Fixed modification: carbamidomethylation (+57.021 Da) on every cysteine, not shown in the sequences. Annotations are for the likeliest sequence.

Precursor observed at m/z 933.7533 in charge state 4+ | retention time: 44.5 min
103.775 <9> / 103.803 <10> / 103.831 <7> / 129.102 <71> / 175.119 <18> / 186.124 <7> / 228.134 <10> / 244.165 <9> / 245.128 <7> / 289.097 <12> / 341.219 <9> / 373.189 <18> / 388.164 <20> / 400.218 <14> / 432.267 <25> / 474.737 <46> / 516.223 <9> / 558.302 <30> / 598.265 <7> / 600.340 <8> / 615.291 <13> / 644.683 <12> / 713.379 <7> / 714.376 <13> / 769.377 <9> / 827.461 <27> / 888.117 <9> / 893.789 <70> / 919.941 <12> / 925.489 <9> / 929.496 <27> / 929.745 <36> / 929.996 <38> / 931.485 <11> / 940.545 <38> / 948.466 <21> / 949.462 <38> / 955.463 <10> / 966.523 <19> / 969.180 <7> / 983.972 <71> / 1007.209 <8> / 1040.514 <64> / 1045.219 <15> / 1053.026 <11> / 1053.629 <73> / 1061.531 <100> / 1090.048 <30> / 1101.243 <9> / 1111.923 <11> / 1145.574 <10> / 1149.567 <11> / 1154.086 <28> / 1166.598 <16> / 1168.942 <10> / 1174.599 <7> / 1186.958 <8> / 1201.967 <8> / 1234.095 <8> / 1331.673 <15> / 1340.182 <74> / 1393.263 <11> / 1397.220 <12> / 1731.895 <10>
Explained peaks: 175.119 [y1], 432.267 [y3], 948.466 [y8], 474.737 [y8++], 1061.531 [y18++], 1154.086 [y20++], 1340.182 [y23++], 893.789 [y23+++], 931.485 [y24+++], 969.180 [y25+++], 1168.942 [y31+++], 1201.967 [y32+++], 400.218 [b4], 600.340 [b6], 714.376 [b7], 827.461 [b8], 940.545 [b9], 1053.629 [b10], 1053.026 [y18-NH3++], 1145.574 [y20-NH3++], 1331.673 [y23-NH3++], 929.496 [precursor-NH3++++], 186.124 [int(GK)], 228.134 [int(NL)], 245.128 [int(PF)], 289.097 [int(GCA)], 341.219 [int(NLL)], 373.189 [int(PFQ)], 558.302 [int(PFQGK)], 929.745 [precursor-NH3++++ 13C], 929.996 [precursor-NH3++++ 13C2]
Shortlist: {"KVGDTVNLLIPFQGKPKPQAIWTHDGCALDTRR": "probable, 90%"}
Modifications: only the fixed ones
Molecular formula: C166H267N49O47S
Monoisotopic mass: 3730.9730 Da
Backbone bonds with an ion: 13 of 32
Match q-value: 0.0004
From protein: Myosin-binding protein H-like (MYBPHL, A2RUH7)
Protein's organism: Homo sapiens
Neutral mass: 3730.984 Da

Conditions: The sample analysed here came from Homo sapiens. Conditions of this sample: material: right atrium biopsy; clinical group: mitral valve regurgitation; fraction: 6. Digestion: trypsin. The instrument in this experiment was Q Exactive; ions were fragmented by HCD.